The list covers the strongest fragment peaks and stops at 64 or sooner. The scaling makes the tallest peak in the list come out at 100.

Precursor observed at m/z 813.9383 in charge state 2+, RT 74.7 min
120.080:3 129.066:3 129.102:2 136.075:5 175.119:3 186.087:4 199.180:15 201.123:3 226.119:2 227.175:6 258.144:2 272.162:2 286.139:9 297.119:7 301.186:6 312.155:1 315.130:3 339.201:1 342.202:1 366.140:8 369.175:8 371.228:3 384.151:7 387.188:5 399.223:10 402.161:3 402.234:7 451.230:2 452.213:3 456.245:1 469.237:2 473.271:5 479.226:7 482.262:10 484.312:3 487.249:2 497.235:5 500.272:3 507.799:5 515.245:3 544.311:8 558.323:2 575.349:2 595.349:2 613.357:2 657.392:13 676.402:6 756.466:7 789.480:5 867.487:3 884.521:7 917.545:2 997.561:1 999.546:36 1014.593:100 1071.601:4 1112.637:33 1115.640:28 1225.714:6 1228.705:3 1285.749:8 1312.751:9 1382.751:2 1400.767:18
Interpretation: EGQSLIDQVIAATGPK (confidence 0.99)
PTMs: none
Monoisotopic mass: 1625.8625 Da
Bond coverage: 11 of 15
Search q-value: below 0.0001
From protein: Uncharacterized protein (SMACR_00141, A0A8S8ZJ23)
Position in protein: 36-51
Organism: Sordaria macrospora
Order taken from the database: E1-Q3, G14-K16
Ions assigned:
y10	999.546
y11	1112.637
y7	657.392
y13	1312.751
y6	544.311
y8	756.466
b3-H2O	297.119
b4-H2O	384.151
y9	884.521
y4	402.234
y3	301.186
y12	1225.714
y5	473.271
b5-H2O	497.235
b5	515.245
y9-NH3	867.487
y10^2+	500.272
b3	315.130
b4	402.161
y1-H2O	129.102
y12^2+	613.357
a5	487.249
int(LID)	342.202
y5-NH3	456.245

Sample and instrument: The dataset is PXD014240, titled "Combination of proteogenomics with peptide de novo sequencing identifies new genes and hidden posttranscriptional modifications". The sample analysed here came from Sordaria macrospora. Experimental condition: strain: R19027 (wild type); genotype: wild type; genome: PRJNA391581; material: mycelium; time: 7 days; medium: BMM liquid medium; method: trypsin digestion, pH 8. Protease used: trypsin.